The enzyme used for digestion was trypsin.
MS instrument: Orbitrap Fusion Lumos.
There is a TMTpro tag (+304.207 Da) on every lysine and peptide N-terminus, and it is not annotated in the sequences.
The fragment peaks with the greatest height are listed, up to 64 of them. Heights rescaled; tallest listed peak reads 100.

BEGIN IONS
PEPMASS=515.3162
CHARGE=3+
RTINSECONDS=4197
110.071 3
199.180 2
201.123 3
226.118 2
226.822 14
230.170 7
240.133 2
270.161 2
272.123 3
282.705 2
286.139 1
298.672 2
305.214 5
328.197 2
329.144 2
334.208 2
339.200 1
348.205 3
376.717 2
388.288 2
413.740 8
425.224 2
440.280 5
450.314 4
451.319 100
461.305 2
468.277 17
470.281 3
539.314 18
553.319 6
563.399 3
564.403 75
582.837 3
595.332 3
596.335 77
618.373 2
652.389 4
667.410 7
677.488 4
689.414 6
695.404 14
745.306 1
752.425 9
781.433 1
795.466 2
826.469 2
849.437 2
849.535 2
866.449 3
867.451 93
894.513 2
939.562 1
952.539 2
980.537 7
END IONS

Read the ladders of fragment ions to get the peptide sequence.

At charge 3+, a precursor m/z of 515.3162 gives a neutral mass of 1542.927 Da.

Here is the y series, read from the C-terminus and starting from water plus a proton (19.018):
y1 451.319: +432.301 = K(+304.21)
y2 564.403: +113.084 = L/I
y3 677.488: +113.085 = L/I
y5 849.535: +172.047 = a gap that may be D + G (this step gives no order)
Last y ion to MH+: 694.40 = an unread stretch

b series, read from the N-terminus, beginning at a proton (1.007):
b1 468.277: +467.270 = Y with the terminal +304.21
b2 539.314: +71.037 = A
b3 596.335: +57.021 = G
b4 695.404: +99.069 = V
b5 752.425: +57.021 = G
b6 867.451: +115.026 = D
b7 980.537: +113.086 = L/I
Difference between MH+ less water and the last b ion: 545.39 = a gap that may be K(+304.21) + L/I (this step gives no order)

matched_peptide = YAGVGDIIK; calculated_mass = 1542.927 Da. These steps cannot tell L from I.

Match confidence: high, 99%
Identified fragments: 272.123 -> int(VGD), 282.705 -> y(2)++, 286.139 -> int(GDI), 305.214 -> tag ion, 329.144 -> int(GVGD), 440.280 -> a(1), 451.319 -> y(1), 468.277 -> b(1), 539.314 -> b(2), 564.403 -> y(2), 596.335 -> b(3), 667.410 -> a(4), 677.488 -> y(3), 695.404 -> b(4), 752.425 -> b(5), 849.437 -> b(6)-H2O, 849.535 -> y(5), 867.451 -> b(6), 952.539 -> a(7), 980.537 -> b(7)
Probable second peptide in the scan: AELAHLPQLEVGAHLR/4 at m/z 515.30, with 553.319 -> y(5), 618.373 -> b(3), 652.389 -> y(6), 689.414 -> b(4), 781.433 -> y(7), 826.469 -> b(5), 894.513 -> y(8), 939.562 -> b(6)